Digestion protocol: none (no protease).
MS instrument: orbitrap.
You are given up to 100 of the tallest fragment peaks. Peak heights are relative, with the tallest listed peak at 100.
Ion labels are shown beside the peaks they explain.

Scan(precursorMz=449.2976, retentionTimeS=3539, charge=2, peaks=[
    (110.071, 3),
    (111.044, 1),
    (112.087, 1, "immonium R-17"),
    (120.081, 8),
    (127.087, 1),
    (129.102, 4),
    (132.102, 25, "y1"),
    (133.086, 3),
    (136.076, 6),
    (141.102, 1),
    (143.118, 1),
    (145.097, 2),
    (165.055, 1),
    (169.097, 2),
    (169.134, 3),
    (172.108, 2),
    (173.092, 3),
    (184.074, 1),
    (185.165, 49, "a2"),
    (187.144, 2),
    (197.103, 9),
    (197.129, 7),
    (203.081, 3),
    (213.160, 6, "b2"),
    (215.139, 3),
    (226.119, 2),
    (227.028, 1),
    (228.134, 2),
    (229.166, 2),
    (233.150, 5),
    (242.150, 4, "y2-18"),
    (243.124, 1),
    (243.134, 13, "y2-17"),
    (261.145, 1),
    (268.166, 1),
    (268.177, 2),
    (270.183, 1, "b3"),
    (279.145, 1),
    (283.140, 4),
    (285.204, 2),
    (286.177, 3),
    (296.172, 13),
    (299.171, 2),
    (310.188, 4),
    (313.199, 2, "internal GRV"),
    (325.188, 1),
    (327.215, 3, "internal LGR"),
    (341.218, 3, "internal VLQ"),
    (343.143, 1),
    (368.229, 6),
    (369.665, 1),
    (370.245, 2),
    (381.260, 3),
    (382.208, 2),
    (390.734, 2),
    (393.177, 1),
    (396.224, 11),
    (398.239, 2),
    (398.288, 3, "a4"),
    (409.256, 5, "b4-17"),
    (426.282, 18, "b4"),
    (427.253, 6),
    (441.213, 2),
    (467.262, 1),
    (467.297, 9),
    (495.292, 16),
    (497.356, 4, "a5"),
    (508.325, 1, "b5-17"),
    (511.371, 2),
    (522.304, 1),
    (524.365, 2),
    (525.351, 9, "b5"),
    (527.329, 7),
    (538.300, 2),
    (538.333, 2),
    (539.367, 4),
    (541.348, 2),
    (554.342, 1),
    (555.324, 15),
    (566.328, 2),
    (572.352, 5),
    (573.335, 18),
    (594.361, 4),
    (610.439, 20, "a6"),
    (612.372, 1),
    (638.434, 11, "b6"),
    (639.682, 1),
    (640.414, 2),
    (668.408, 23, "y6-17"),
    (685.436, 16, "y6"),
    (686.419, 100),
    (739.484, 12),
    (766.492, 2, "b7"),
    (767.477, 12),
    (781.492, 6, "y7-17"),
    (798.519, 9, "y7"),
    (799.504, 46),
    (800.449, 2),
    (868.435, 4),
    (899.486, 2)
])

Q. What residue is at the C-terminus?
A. The residue is leucine or isoleucine (L/I).

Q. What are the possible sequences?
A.
1. VLGRVLQL (confidence 0.99)

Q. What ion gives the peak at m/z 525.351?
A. Assignment for m/z 525.351: b5, i.e. the first 5 residues (VLGRV), charge 1+.